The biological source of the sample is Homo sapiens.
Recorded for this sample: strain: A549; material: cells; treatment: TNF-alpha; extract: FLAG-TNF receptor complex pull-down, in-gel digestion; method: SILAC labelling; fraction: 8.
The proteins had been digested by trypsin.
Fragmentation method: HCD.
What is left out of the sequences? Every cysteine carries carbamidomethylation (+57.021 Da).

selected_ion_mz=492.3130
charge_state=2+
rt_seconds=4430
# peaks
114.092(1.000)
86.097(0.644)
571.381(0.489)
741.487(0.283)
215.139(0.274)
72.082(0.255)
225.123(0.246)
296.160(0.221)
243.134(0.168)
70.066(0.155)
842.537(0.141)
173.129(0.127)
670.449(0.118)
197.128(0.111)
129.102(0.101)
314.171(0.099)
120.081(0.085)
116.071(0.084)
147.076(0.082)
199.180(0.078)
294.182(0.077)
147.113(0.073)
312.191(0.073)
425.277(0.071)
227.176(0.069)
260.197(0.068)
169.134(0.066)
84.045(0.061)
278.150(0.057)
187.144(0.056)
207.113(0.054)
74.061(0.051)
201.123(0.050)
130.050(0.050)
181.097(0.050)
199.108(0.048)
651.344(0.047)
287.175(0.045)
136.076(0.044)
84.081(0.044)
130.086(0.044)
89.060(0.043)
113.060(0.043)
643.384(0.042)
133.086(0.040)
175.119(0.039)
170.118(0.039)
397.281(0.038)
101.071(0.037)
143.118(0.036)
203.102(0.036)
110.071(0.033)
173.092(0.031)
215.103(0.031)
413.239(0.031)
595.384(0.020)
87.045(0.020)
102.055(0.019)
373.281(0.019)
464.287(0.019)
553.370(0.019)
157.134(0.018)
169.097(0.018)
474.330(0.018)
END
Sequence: (ac)-VTAVPTLLK, 99%
Calculated mass: 982.6063 Da | Mass error: +5.2 ppm | Cleavages seen: 8 of 8 | Taxon: Homo sapiens | Neutral mass: 982.611 Da | Order not fixed by the main ion series: none
Ions assigned: 114.092 = a1, 86.097 = Imm-L/I, 571.381 = y5, 741.487 = y7, 215.139 = a2, 72.082 = Imm-V, 225.123 = b2-H2O, 296.160 = b3-H2O, 243.134 = b2, 70.066 = Imm-P, 842.537 = y8, 670.449 = y6, 197.128 = int(VP), 129.102 = y1-H2O, 314.171 = b3, 199.180 = int(LL-CO), 294.182 = int(PTL-H2O), 147.113 = y1, 312.191 = int(PTL), 425.277 = int(PTLL), 227.176 = int(LL), 260.197 = y2, 169.134 = int(VP-CO), 74.061 = Imm-T, 181.097 = int(PT-H2O), 199.108 = int(PT), 84.081 = Imm-K-NH3, 130.086 = y1-NH3, 173.092 = int(TA), 413.239 = b4, 373.281 = y3, 553.370 = y5-H2O, 474.330 = y4